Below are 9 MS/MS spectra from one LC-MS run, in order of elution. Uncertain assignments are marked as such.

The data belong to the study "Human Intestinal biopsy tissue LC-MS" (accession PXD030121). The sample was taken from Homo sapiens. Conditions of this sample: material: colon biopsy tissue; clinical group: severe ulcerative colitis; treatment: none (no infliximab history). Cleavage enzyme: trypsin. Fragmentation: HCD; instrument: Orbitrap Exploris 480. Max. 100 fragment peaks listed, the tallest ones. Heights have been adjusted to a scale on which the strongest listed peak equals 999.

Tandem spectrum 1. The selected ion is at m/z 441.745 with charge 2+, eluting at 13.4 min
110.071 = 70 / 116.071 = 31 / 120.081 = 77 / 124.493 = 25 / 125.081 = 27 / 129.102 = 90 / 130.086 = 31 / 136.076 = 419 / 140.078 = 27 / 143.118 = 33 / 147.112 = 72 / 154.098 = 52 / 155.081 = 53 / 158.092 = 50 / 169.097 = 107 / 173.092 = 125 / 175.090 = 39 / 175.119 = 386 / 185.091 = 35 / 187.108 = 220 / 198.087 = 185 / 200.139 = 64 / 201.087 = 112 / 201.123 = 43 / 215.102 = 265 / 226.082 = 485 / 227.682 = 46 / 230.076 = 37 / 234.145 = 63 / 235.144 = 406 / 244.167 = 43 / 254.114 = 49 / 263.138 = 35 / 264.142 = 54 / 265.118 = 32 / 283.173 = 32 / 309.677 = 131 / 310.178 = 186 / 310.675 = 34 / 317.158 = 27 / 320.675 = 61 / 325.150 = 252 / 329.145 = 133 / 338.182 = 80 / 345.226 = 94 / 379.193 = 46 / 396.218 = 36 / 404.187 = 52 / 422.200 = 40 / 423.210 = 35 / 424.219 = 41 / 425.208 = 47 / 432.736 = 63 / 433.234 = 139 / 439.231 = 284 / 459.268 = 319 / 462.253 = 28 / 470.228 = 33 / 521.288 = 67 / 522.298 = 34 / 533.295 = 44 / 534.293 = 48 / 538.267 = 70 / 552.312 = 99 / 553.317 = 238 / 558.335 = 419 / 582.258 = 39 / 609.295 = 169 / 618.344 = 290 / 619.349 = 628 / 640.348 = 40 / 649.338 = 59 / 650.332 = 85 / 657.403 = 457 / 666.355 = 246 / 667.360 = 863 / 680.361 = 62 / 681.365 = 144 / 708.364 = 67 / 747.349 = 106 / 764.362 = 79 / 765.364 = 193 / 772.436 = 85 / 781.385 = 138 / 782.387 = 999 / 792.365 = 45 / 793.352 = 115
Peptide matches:
1. QD(-h2o)VVNAVR - favoured
Interpreted peaks: 158.092 y1-17; 175.119 y1; 198.087 a2; 226.082 b2; 325.150 b3; 345.226 y3; 424.219 b4; 432.736 precursor-18^2+; 433.234 precursor-17^2+; 459.268 y4; 538.267 b5; 558.335 y5; 609.295 b6; 657.403 y6; 708.364 b7

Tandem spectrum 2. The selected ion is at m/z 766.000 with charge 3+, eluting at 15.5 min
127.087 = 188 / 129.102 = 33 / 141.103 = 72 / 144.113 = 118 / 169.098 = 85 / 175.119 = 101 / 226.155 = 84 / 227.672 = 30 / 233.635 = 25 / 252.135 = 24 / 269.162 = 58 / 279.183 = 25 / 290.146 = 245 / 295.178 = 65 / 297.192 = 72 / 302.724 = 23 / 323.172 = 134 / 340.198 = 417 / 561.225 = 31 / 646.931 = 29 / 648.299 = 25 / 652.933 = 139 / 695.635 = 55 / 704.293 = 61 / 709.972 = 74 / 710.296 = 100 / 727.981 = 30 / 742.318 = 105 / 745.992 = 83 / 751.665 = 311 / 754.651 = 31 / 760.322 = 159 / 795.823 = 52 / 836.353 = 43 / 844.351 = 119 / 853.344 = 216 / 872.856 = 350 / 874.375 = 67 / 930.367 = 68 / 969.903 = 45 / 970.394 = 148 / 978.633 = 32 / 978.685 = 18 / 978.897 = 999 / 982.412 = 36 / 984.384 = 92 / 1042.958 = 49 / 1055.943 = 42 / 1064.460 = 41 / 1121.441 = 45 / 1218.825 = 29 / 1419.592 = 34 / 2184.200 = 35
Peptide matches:
1. APK(carb)PDGPGGGPGGSHMGGNYGDDR - probable
Interpreted peaks: 141.103 a2; 169.098 b2; 175.119 y1; 269.162 int. PK(carb); 290.146 y2; 323.172 b3-17; 340.198 b3; 561.225 y10^2+; 648.299 b15-17^2+; 652.933 y21^3+; 709.972 y22^3+; 710.296 y14^2+; 742.318 b17-17^2+; 760.322 precursor-17^3+; 795.823 y17^2+; 844.351 y18^2+; 853.344 y8; 872.856 y19^2+; 930.367 y20^2+; 969.903 y21-18^2+; 970.394 y21-17^2+; 978.897 y21^2+; 984.384 y9; 1055.943 y22-17^2+; 1064.460 y22^2+; 1121.441 y10

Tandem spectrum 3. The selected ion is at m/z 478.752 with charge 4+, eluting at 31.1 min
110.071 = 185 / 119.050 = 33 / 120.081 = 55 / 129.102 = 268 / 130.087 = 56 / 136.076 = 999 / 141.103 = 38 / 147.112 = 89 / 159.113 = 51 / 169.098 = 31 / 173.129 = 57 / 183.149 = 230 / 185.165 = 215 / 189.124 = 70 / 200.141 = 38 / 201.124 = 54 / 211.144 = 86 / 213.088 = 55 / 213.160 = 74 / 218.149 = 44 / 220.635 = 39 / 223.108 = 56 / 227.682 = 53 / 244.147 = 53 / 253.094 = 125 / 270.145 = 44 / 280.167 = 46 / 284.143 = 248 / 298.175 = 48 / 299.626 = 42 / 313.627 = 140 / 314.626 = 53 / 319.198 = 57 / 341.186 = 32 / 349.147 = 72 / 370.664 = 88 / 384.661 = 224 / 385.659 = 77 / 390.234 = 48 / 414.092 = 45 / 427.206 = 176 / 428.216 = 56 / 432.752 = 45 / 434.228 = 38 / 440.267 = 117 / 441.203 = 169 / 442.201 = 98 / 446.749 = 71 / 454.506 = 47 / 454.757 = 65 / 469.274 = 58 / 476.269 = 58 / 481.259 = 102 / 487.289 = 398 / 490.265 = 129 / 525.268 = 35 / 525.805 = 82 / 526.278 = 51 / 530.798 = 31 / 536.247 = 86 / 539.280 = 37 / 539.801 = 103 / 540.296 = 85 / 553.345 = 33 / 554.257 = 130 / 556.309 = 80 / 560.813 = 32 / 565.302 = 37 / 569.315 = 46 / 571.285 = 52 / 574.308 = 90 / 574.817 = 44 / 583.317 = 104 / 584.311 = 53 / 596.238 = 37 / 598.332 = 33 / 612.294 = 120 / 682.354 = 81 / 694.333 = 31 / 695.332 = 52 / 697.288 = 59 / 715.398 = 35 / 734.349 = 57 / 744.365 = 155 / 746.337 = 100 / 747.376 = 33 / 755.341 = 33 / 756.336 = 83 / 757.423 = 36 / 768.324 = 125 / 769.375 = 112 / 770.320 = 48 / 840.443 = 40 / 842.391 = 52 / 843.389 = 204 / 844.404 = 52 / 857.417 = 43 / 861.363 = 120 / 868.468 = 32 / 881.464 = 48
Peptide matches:
1. HDTSLKPISVSYN(-nh3)PATAK - favoured
Interpreted peaks: 110.071 imm(H); 129.102 y1-18; 130.087 y1-17; 136.076 imm(Y); 147.112 y1; 200.141 y2-18; 201.124 y2-17; 218.149 y2; 244.147 y5^2+; 253.094 b2; 270.145 int. PAT; 280.167 int. PIS-18; 284.143 y6-17^2+; 298.175 int. PIS; 319.198 y3; 390.234 y4; 446.749 b8^2+; 469.274 y5-18; 481.259 b9-18^2+; 487.289 y5; 490.265 b9^2+; 530.798 b10-18^2+; 536.247 b5-18; 539.801 b10^2+; 554.257 b5; 574.308 b11-18^2+; 583.317 b11^2+; 584.311 y6; 682.354 b6; 747.376 y7

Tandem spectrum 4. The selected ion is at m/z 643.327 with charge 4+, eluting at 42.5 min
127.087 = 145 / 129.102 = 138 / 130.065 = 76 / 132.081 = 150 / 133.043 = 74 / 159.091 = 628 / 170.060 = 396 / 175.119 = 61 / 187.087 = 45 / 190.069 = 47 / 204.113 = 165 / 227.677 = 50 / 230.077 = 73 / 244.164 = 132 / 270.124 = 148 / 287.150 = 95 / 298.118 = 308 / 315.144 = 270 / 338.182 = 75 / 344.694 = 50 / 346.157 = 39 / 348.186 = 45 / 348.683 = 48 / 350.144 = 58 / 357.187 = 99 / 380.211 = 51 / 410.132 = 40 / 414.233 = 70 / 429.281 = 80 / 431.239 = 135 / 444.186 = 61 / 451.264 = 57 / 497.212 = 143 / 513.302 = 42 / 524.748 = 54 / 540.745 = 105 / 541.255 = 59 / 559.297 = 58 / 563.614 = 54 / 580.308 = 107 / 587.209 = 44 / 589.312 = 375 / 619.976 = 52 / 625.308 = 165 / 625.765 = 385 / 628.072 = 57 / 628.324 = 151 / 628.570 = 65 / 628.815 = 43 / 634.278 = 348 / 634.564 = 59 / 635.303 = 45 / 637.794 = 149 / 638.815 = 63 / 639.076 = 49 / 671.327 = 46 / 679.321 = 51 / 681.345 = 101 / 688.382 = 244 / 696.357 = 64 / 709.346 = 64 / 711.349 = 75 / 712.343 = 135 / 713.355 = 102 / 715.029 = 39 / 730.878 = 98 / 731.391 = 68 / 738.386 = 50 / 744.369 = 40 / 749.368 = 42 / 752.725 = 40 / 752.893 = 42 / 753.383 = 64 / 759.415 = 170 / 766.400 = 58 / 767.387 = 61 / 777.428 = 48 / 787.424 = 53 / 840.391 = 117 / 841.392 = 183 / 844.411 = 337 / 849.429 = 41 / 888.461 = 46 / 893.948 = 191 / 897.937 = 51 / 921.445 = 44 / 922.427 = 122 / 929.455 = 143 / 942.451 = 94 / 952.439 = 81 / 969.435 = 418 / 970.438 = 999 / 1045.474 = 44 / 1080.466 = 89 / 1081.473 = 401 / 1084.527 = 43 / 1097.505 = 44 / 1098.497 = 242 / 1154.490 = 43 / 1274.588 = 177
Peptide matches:
1. QWINK(carb)AVGDKLPEC(cam)EAVC(cam)GKPK - probable
Interpreted peaks: 129.102 y1-18; 133.043 imm(C(cam)); 159.091 imm(W); 244.164 y2; 287.150 a2; 298.118 b2-17; 315.144 b2; 344.694 y6^2+; 348.186 b5-18^2+; 348.683 b5-17^2+; 357.187 b5^2+; 380.211 y7^2+; 414.233 int. GDKL; 429.281 y4; 524.748 y9^2+; 587.209 int. PEC(cam)EA; 589.312 y5; 619.976 y17^3+; 637.794 y11^2+; 638.815 precursor-18^4+; 639.076 precursor-17^4+; 688.382 y6; 696.357 b5-17; 715.029 y19^3+; 749.368 y13-18^2+; 752.725 y20^3+; 752.893 b13-18^2+; 753.383 b13-17^2+; 759.415 y7; 766.400 b6-18; 767.387 b6-17; 844.411 y15^2+; 888.461 y8; 893.948 y16^2+; 897.937 b15-17^2+; 929.455 y17^2+; 1274.588 y11

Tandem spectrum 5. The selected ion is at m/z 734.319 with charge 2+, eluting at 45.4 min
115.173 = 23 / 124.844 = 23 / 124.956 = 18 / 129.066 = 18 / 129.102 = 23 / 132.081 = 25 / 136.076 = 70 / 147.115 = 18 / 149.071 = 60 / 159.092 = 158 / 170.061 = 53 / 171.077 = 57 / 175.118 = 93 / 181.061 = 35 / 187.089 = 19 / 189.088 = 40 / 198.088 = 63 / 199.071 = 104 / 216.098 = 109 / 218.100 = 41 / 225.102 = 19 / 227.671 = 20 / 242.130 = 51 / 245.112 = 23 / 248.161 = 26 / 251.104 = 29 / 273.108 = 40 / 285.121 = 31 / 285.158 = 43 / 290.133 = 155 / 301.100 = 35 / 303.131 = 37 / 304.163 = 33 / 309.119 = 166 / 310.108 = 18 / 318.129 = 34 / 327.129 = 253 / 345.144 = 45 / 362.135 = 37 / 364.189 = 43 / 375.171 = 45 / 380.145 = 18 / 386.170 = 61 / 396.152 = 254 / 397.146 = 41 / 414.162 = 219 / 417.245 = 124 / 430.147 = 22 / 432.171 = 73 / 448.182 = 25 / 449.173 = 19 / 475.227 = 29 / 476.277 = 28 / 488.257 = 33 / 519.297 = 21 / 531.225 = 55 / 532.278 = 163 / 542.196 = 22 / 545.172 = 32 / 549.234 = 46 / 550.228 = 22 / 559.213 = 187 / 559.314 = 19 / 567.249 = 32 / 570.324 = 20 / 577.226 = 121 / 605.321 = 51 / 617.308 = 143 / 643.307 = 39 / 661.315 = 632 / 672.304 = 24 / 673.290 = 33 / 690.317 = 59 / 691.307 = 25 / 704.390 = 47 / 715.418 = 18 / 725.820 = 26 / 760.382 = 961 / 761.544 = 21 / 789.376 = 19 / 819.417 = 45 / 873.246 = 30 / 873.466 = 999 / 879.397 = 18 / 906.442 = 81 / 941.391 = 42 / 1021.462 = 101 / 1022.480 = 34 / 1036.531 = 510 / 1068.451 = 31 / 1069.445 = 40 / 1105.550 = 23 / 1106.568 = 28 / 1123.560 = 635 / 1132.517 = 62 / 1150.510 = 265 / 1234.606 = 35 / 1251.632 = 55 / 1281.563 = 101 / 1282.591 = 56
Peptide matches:
1. WMEDSDVEDLTK - probable
Interpreted peaks: 129.102 y1-18; 147.115 y1; 159.092 imm(W); 248.161 y2; 290.133 a2; 318.129 b2; 476.277 y4; 567.249 y10-17^2+; 605.321 y5; 704.390 y6; 725.820 precursor-17^2+; 819.417 y7; 906.442 y8; 1021.462 y9; 1132.517 y10-18; 1150.510 y10; 1281.563 y11

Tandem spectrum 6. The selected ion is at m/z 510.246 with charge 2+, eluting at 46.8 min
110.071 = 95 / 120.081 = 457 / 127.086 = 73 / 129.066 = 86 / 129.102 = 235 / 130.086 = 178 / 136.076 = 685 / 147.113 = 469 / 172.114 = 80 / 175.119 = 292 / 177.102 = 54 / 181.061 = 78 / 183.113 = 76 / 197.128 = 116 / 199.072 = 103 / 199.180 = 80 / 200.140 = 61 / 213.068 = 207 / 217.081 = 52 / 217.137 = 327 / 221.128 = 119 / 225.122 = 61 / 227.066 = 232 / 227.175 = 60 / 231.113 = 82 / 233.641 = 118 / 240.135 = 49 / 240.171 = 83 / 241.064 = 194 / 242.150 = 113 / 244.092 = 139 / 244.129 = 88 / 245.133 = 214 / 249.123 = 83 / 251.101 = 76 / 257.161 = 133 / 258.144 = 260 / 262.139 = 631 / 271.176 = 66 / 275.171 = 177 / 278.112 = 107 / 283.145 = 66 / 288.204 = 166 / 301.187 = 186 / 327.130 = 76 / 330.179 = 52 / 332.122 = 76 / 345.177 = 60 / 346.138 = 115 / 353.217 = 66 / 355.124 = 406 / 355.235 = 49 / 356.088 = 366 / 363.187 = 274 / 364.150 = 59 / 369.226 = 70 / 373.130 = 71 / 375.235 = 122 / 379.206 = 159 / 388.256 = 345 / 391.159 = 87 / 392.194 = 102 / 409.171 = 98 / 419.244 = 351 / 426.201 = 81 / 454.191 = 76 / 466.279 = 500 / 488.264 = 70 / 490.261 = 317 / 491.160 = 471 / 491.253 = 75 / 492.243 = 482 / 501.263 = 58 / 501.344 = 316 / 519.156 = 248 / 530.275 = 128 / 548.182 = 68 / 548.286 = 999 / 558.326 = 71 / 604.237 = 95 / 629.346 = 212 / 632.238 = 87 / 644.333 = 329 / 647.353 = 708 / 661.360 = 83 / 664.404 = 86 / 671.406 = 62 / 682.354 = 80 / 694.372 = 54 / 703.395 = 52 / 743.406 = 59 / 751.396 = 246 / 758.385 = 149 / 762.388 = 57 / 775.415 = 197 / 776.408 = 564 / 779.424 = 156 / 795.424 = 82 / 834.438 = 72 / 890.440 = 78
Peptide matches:
1. C(pyrocam)PDYIIQK - favoured
Interpreted peaks: 129.102 y1-18; 130.086 y1-17; 136.076 imm(Y); 147.113 y1; 213.068 a2; 241.064 b2; 257.161 y2-18; 258.144 y2-17; 275.171 y2; 355.235 int. IIQ; 356.088 b3; 388.256 y3; 491.160 a4; 501.344 y4; 519.156 b4; 632.238 b5; 664.404 y5; 779.424 y6

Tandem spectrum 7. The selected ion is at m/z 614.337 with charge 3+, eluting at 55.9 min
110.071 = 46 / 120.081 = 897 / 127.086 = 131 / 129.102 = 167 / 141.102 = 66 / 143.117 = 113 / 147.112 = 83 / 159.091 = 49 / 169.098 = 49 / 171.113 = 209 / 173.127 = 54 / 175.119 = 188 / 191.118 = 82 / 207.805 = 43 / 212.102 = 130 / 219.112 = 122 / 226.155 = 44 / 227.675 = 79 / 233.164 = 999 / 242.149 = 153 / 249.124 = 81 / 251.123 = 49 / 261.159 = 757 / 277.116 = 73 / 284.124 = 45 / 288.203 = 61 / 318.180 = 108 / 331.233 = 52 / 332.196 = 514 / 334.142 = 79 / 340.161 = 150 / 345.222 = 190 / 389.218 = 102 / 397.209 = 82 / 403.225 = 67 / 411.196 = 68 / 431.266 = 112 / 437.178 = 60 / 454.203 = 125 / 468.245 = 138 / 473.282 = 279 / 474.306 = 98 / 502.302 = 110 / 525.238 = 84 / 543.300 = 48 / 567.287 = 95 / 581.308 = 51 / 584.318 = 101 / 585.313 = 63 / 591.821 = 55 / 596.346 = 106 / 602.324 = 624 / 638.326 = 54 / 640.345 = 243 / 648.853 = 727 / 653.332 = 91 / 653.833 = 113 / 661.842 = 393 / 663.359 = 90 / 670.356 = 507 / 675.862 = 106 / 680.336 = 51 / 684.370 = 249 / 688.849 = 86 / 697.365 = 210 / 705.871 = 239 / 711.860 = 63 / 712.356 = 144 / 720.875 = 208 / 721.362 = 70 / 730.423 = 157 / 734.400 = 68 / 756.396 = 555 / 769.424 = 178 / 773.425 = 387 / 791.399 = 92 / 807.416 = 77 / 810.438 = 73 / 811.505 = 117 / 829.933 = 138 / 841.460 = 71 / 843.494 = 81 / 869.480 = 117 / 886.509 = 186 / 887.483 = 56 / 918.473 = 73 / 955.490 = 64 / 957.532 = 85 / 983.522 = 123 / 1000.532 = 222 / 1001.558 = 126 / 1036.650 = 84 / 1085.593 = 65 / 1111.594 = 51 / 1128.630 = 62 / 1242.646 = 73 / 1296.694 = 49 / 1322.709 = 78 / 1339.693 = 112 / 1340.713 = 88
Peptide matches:
1. LFAVAPNQNLK(carb)EQGLR - probable
Interpreted peaks: 120.081 imm(F); 141.102 int. AP-28; 143.117 int. AV-28; 169.098 int. AP; 171.113 int. AV; 175.119 y1; 191.118 int. FA-28; 212.102 int. PN; 219.112 int. FA; 233.164 a2; 242.149 int. AVA; 261.159 b2; 288.203 y2; 318.180 int. FAV; 332.196 b3; 340.161 int. PNQ; 345.222 y3; 389.218 int. FAVA; 411.196 int. APNQ; 431.266 b4; 454.203 int. PNQN; 473.282 y4; 474.306 a5; 502.302 b5; 567.287 int. PNQNL; 584.318 y5-18; 602.324 y5; 661.842 y11-17^2+; 670.356 y11^2+; 675.862 b12-18^2+; 697.365 y12-17^2+; 705.871 y12^2+; 756.396 y6-17; 773.425 y6; 841.460 b8; 869.480 y7-17; 886.509 y7; 955.490 b9; 983.522 y8-17; 1111.594 y9-17; 1242.646 y10; 1339.693 y11

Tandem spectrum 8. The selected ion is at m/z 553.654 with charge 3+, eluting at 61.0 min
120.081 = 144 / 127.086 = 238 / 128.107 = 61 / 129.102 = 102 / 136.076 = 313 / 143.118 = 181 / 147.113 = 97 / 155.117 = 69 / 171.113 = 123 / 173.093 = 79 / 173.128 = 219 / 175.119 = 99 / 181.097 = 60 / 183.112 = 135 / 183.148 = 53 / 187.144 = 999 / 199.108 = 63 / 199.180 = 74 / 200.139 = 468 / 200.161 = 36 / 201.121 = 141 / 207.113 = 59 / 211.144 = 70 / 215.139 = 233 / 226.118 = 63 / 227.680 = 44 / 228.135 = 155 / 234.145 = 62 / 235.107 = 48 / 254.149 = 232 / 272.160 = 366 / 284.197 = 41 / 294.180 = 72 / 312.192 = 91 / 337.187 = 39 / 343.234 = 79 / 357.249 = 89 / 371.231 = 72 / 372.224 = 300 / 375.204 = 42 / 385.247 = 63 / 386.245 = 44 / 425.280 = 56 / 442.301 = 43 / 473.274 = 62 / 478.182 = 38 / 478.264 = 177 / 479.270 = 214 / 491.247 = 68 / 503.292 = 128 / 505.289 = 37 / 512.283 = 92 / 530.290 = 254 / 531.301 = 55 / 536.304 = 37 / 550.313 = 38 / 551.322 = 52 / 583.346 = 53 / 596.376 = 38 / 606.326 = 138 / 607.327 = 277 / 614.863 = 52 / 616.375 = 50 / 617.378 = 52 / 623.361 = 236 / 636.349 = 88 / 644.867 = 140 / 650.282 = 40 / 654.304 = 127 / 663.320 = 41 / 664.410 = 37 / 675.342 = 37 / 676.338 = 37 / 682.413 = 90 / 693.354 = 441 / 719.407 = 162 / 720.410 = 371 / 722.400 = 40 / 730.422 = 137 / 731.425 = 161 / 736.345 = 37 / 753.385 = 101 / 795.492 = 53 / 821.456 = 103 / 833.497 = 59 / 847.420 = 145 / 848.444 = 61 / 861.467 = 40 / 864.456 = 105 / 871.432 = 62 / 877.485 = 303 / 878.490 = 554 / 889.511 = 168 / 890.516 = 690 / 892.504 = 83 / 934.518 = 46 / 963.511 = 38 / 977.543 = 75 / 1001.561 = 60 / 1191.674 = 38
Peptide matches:
1. VTAVPTLLK(carb)YGTPQK - probable
Interpreted peaks: 129.102 y1-18; 136.076 imm(Y); 147.113 y1; 173.128 a2; 183.112 b2-18; 201.121 b2; 228.135 y4-18^2+; 254.149 b3-18; 272.160 b3; 294.180 int. PTL-18; 312.192 int. PTL; 343.234 a4; 371.231 b4; 372.224 y3; 473.274 y4; 512.283 y5-18; 530.290 y5; 551.322 b6-18; 596.376 int. PTLLK(carb); 636.349 y11-17^2+; 644.867 y11^2+; 664.410 b7-18; 675.342 y6-18; 676.338 y6-17; 682.413 b7; 693.354 y6; 795.492 b8; 847.420 y7-17; 864.456 y7; 977.543 y8; 1191.674 y10

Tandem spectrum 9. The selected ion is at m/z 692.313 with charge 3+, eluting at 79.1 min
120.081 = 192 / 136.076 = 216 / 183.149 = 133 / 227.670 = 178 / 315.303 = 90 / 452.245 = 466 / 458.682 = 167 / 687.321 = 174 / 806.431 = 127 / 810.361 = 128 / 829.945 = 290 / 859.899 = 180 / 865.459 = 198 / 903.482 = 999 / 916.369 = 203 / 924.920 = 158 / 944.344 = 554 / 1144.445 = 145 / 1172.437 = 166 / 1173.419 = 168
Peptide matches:
1. NNQVMDGYPMPIGQFWR with a sodium ion in place of a proton (+21.982 Da) (unlocalised) - uncertain
Interpreted peaks: 120.081 imm(F); 136.076 imm(Y); 452.245 y7^2+; 806.431 y6; 810.361 y13^2+; 859.899 y14^2+; 903.482 y7; 944.344 b8; 1144.445 a10; 1172.437 b10